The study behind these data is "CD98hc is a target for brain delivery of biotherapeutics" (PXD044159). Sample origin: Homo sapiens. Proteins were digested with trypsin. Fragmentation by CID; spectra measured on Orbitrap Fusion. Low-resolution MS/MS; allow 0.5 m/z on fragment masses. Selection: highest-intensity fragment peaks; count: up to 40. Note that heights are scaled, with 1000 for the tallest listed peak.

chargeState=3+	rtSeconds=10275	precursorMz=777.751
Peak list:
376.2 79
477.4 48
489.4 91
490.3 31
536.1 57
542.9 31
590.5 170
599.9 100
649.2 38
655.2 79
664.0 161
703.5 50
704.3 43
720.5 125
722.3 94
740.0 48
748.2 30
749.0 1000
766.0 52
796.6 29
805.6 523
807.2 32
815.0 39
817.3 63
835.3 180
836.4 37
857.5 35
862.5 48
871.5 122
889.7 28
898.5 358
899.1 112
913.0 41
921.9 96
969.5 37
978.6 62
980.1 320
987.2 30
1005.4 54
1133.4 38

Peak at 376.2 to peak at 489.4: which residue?
The spacing comes out at 113.2. That corresponds to leucine or isoleucine (L/I), residue mass 113.1.

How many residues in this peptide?
The peptide has 18 residues.

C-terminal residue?
Lysine (K).

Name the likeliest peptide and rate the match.
ADGEYWLGLQNMHLLTLK[TMT6plex] (99%)

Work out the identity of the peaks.
376.2 is y1, 477.4 is y6(2+), 489.4 is y2, 490.3 is y2+i, 536.1 is b5, 542.9 is y7(2+), 590.5 is y3, 599.9 is y8(2+), 664.0 is y9(2+), 703.5 is y4, 720.5 is y10(2+), 722.3 is b6, 740.0 is y11-H2O(2+), 749.0 is y11(2+), 796.6 is y12-H2O(2+), 805.6 is y12(2+), 815.0 is b14(2+), 817.3 is b7-H2O, 835.3 is b7, 836.4 is b7+i, 862.5 is b15-H2O(2+), 871.5 is b15(2+), 898.5 is y13(2+), 913.0 is b16-H2O(2+), 921.9 is b16(2+), 969.5 is b17-H2O(2+), 978.6 is b17(2+), 980.1 is y14(2+), 1005.4 is b9, 1133.4 is b10

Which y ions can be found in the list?
y1, y2, y3, y4, y6, y7, y8, y9, y10, y11, y12, y13 and y14.

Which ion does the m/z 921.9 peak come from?
The ion b16(2+) gives the peak at m/z 921.9; it corresponds to the first 16 residues (ADGEYWLGLQNMHLLT), charge 2+.

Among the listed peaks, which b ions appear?
b5, b6, b7, b9, b10, b14, b15, b16 and b17.

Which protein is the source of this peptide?
Microfibril-associated glycoprotein 4 (MFAP4, P55083), residues 106 to 123.